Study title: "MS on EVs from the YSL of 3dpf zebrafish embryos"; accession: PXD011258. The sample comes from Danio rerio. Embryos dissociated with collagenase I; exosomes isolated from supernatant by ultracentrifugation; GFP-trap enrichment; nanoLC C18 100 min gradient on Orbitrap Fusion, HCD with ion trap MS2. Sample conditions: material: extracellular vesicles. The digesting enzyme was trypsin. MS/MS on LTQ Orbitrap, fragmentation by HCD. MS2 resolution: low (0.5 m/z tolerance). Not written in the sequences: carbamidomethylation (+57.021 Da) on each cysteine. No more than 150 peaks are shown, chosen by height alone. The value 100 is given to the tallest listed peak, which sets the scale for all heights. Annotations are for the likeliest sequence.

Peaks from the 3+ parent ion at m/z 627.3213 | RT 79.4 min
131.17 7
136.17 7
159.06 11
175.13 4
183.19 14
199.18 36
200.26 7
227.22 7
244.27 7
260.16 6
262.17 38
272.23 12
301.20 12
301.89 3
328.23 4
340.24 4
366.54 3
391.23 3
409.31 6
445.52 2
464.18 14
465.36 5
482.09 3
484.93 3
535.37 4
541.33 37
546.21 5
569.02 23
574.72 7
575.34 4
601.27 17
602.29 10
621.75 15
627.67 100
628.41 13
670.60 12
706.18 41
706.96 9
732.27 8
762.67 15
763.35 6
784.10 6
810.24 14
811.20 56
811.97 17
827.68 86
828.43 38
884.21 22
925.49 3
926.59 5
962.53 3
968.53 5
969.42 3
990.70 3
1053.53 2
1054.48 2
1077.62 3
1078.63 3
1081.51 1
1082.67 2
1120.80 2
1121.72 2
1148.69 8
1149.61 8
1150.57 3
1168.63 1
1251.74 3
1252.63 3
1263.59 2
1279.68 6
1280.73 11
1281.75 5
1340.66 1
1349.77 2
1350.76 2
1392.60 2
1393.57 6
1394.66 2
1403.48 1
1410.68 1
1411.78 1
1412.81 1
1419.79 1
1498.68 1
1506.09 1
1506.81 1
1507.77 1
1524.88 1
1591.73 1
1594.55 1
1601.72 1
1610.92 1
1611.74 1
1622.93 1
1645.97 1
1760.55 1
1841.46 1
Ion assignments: y14++ or b7+ = 827.68 | y2+ = 262.17 | a2+ = 199.18 | y15++ = 884.21 | y5+ = 601.27 | prec-H2O+++ = 621.75 | b14++ = 810.24 | y4+ = 464.18 | y5++ = 301.20 | b10+ = 1148.69 | y6+ = 732.27 | immonium Y = 136.17 | b2+ = 227.22 | y2-H2O+ = 244.27 | y13++ = 784.10 | b11+ = 1279.68 | y4+ 13C = 465.36 | y1+ = 175.13 | b8+ = 990.70 | b9+ = 1077.62 | y11+ = 1263.59 | y9+ = 1053.53
Suggested sequence: LISFRPIYSAMHSDSR (99%)
Modified residues: none
Chemical formula: C83H130N24O24S
Monoisotopic mass: 1878.9411 Da
Precursor error: +0.5 ppm
Matched intensity: 36%
Protein match: Crystallin, beta A1b (cryba1b, Q6DGY4)
Protein's organism: Danio rerio
Precursor neutral mass: 1878.942 Da
Stretches of unproven order: F4-R5, P6-I7, S13-D14